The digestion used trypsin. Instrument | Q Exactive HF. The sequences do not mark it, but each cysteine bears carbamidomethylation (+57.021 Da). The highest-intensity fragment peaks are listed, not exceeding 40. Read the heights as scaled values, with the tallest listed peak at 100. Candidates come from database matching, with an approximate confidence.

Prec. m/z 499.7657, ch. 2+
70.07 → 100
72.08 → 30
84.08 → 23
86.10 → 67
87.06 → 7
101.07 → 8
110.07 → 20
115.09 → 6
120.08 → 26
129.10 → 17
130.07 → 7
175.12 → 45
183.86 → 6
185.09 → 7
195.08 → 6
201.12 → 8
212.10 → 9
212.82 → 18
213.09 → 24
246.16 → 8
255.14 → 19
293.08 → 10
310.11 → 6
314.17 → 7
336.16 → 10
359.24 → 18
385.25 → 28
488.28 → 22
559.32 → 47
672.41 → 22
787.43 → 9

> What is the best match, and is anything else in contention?
NPDIAELAR - 99%

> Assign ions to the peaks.
imm. P at 70.07 | imm. L/I at 86.10 | a1 at 87.06 | y1 at 175.12 | int(PD-CO) at 185.09 | b2-NH3 at 195.08 | b2 at 212.10 | int(PD) at 213.09 | y2 at 246.16 | b3-NH3 at 310.11 | int(IAE) at 314.17 | y3 at 359.24 | y4 at 488.28 | y5 at 559.32 | y7 at 787.43

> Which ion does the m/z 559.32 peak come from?
Peak at m/z 559.32, assigned y5: the last 5 residues (AELAR), charge 1+.

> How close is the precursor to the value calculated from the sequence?
Since the calculated m/z is 499.7669, the error works out to -2.4 ppm.

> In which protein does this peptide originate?
Argininosuccinate lyase (argH, A0A2T7WWF6, Microbacterium testaceum), residues 296 to 304 (other genes whose proteins hold it: 1).

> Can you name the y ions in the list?
y1, y2, y3, y4, y5 and y7.